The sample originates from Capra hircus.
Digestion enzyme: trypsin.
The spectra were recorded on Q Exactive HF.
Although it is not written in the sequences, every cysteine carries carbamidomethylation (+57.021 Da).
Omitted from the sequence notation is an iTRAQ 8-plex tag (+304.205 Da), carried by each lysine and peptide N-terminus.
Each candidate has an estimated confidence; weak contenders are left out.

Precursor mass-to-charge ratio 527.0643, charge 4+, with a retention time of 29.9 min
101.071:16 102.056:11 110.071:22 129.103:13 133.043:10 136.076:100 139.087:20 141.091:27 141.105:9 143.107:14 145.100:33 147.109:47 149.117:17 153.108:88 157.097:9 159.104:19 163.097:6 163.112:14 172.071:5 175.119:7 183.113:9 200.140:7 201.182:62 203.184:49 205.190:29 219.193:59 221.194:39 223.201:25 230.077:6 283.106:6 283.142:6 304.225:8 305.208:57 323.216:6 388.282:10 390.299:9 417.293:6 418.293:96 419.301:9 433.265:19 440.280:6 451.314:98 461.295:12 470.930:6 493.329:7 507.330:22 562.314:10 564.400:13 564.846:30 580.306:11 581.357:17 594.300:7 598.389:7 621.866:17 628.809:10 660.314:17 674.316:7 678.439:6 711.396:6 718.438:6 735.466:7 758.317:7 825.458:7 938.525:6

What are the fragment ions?
451.31 -> y1; 564.40 -> y2; 678.44 -> y3; 735.47 -> y4; 418.29 -> b1; 581.36 -> b2; 507.33 -> b3 2+; 564.85 -> b4 2+; 621.87 -> b5 2+; 718.44 -> y4-NH3; 390.30 -> a1; 711.40 -> internal YKD; 101.07 -> Q immonium; 136.08 -> Y immonium

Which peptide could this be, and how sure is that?
  LYKDNQGNLK - very strong

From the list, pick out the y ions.
y1, y2, y3 and y4.

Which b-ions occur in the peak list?
b1, b2, b3, b4 and b5.